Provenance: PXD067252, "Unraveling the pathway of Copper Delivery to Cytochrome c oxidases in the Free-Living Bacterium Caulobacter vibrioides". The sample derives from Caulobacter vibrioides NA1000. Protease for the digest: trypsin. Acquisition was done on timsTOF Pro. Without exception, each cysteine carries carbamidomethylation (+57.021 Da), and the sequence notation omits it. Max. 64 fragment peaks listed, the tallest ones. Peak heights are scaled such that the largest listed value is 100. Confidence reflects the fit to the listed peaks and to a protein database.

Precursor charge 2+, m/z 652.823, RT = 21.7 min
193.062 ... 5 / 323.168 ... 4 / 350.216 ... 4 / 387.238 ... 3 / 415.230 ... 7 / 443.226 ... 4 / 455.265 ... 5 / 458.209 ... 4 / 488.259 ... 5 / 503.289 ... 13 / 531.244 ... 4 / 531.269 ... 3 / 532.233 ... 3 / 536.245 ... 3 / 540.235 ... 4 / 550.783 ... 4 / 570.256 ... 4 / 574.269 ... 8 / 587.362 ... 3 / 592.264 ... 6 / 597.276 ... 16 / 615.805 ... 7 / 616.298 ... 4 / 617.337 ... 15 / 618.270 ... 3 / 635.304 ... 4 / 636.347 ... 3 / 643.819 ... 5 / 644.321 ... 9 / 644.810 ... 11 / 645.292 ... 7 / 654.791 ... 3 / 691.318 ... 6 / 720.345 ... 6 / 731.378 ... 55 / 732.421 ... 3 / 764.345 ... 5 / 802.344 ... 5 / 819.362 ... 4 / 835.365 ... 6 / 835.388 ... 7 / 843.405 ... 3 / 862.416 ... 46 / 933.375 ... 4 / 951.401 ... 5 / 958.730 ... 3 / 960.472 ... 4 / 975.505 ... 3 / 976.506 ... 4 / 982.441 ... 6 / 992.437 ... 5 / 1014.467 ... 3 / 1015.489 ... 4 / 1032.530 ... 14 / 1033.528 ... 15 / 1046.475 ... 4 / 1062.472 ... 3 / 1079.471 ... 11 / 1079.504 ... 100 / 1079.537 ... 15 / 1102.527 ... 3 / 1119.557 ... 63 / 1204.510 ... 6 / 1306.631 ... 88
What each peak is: {"a5": 415.230, "b5": 443.226, "y8²⁺": 488.259, "y4": 503.289, "b6": 574.269, "y11-NH3²⁺": 615.805, "y5": 617.337, "precursor-H2O²⁺": 643.819, "precursor-NH3²⁺": 644.321, "y6": 731.378, "b8": 802.344, "y7": 862.416, "y8": 975.505, "y8 iso1": 976.506, "y9-NH3": 1015.489, "y9": 1032.530, "y9 iso1": 1033.528, "y10-NH3": 1102.527, "y10": 1119.557}
Call: GQSGLMNNTQVR [confident]
Modified residues: none; Elemental formula: C51H89N19O19S; Intensity explained: 41%; Backbone bonds with an ion: 7 of 11; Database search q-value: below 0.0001; Organism: Caulobacter vibrioides; Observed mass: 1303.631 Da; Order taken from the database: G1-Q2, T9-R12